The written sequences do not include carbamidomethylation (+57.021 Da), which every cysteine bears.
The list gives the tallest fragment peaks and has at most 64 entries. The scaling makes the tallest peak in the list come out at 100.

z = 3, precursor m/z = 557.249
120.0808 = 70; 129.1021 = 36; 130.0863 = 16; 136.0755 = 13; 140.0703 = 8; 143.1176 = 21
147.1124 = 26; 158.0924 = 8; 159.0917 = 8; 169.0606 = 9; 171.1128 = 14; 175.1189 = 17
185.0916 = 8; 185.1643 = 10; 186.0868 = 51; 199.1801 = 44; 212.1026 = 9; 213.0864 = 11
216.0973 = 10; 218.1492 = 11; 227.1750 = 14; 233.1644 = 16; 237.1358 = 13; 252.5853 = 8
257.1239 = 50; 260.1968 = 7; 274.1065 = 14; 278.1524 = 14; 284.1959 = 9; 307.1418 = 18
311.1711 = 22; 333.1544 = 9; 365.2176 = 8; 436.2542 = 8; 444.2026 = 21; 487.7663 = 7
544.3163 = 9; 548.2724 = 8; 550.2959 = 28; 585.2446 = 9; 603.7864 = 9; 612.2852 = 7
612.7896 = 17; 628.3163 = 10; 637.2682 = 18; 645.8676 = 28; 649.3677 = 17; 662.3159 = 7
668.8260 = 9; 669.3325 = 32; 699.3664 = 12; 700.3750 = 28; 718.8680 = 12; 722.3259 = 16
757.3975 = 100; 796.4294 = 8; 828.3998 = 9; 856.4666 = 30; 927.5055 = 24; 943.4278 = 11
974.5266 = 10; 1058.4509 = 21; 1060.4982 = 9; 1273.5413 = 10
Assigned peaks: {"120.08": "imm(F)", "129.10": "y1-H2O", "550.30": "y5", "147.11": "y1", "649.37": "y6", "130.09": "y1-NH3", "237.14": "b2", "218.15": "y2", "436.25": "y4", "796.43": "y7", "365.22": "y3"}
Shortlist:
- VHVNQDQFVNAFAK with an iron(III) ion in place of three protons (+52.911 Da) (unlocalised) | moderate, 75%
Precursor neutral mass: 1668.725 Da

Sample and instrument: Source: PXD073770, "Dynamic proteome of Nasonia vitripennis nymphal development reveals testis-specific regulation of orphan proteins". organism=Nasonia vitripennis. Protein cleavage by trypsin. Mass spectrometer: Q Exactive HF.